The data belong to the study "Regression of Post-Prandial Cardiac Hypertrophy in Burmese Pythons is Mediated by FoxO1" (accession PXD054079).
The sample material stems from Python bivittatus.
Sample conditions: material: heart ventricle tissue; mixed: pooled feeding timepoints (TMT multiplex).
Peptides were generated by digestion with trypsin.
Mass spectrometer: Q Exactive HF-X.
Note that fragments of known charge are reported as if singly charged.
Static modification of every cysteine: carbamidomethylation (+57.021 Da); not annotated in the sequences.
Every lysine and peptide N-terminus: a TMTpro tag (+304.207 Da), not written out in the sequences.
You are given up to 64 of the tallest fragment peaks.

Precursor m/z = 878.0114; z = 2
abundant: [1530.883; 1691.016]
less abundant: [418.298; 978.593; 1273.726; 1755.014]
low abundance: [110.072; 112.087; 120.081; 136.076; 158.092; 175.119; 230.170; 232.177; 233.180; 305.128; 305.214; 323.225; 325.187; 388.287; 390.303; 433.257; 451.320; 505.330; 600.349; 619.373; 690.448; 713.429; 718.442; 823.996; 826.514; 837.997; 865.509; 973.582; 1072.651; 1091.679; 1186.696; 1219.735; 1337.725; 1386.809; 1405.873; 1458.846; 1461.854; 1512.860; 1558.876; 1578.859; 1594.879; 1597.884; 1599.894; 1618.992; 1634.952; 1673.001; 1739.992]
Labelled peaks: 175.119 -> y1, 1337.725 -> y11, 418.298 -> b1, 505.330 -> b2, 619.373 -> b3, 718.442 -> b4, 865.509 -> b5, 978.593 -> b6, 1091.679 -> b7, 1219.735 -> b8, 158.092 -> y1-NH3, 305.128 -> y2-NH3, 600.349 -> y5-CH4SO, 713.429 -> y6-CH4SO, 826.514 -> y7-CH4SO, 973.582 -> y8-CH4SO, 1072.651 -> y9-CH4SO, 1186.696 -> y10-CH4SO, 1273.726 -> y11-CH4SO, 390.303 -> a1, 690.448 -> a4, 1755.014 -> precursor, 112.087 -> immonium R-NH3, 120.081 -> immonium F, 305.214 -> cleaved tag
Possible identities:
#1 ISNVFILQTIM(ox)R (high)
Mods: oxidation on M11 | Molecular formula: C73[13C]7H136N18[15N]2O21S | Theoretical neutral mass: 1754.0085 Da | Error: -0.2 ppm | Explained intensity: 33% | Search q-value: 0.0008 | Source protein: FAST kinase domain-containing protein 2, mitochondrial (FASTKD2, A0A9F2R267) | Position in protein: 268-279 | Organism: Python bivittatus | Precursor neutral mass: 1754.008 Da | Order not shown by the fragments: T9-M11